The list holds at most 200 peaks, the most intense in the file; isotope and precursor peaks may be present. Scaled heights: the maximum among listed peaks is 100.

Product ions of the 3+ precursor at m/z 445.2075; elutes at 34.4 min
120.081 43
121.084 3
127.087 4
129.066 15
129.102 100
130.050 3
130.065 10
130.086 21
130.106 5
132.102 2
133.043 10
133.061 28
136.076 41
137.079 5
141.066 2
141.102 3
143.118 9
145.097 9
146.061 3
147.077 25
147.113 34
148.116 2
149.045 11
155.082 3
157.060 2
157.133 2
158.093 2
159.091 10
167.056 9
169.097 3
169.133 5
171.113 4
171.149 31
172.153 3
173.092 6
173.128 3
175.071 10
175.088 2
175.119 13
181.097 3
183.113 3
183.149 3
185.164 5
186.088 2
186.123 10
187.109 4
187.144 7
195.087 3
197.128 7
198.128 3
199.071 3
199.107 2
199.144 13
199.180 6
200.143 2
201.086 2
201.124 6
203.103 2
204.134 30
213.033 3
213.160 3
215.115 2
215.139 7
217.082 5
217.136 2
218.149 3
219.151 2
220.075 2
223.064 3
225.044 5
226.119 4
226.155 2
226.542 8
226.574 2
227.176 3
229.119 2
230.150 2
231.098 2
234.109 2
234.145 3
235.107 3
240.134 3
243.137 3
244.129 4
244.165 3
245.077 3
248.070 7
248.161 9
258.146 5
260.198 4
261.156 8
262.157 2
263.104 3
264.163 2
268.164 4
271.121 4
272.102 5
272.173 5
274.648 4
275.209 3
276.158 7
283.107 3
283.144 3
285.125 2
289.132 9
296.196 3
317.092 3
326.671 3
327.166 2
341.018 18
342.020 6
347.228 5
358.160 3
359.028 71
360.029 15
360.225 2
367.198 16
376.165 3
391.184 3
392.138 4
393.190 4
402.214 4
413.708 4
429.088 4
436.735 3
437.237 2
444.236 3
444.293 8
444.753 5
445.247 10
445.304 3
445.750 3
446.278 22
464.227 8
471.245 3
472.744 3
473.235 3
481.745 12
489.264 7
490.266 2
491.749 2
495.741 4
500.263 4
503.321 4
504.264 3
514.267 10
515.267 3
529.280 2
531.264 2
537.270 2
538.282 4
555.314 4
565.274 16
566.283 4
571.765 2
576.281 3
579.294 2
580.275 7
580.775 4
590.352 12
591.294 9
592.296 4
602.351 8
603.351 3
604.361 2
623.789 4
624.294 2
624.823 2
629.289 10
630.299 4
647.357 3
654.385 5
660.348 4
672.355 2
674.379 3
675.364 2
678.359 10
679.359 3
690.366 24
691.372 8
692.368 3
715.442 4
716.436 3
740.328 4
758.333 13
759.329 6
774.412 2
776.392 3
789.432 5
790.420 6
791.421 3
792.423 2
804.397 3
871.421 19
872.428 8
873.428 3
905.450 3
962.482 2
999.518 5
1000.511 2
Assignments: 120.081 [imm. F]; 121.084 [imm. F isotope]; 129.102 [y1-H2O]; 130.086 [y1-NH3]; 133.043 [imm. C(cam)]; 136.076 [imm. Y]; 137.079 [imm. Y isotope]; 147.077 [a2]; 147.113 [y1]; 148.116 [y1 isotope]; 157.060 [b2-H2O]; 175.071 [b2]; 186.123 [y2-H2O]; 187.109 [y2-NH3]; 204.134 [y2]; 317.092 [b3-H2O]; 358.160 [internal IED]; 367.198 [y3]; 376.165 [internal SC[Carbamidomethyl]K]; 402.214 [internal C[Carbamidomethyl]KI]; 491.749 [y8-NH3^2+]; 500.263 [y8^2+]; 514.267 [y4]; 515.267 [y4 isotope]; 571.765 [y9-NH3^2+]; 576.281 [b5]; 580.275 [y9^2+]; 580.775 [y9^2+ isotope]; 623.789 [y10^2+]; 624.294 [y10^2+ isotope]; 629.289 [y5]; 740.328 [y6-H2O]; 758.333 [y6]; 871.421 [y7]; 872.428 [y7 isotope]; 873.428 [y7 2nd isotope]; 999.518 [y8]
Possible identities: {"SSC[Carbamidomethyl]KIEDFYGK": "very strong, 99%"}
Modifications: carbamidomethylation on C3
Elemental formula: C58H88N14O20S
Explained intensity: 35%
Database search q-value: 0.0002
Protein: Histidine ammonia-lyase (Ferpe_0368, H9UAG5)
Taxon: Fervidobacterium pennivorans
Order not fixed by the main ion series: none

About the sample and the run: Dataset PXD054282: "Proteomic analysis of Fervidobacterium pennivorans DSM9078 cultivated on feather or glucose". Derived from Fervidobacterium pennivorans DSM 9078. Recorded for this sample: strain: DSM 9078; genome: CP003260. Digestion was done with trypsin. The spectra were recorded on Orbitrap Exploris 480.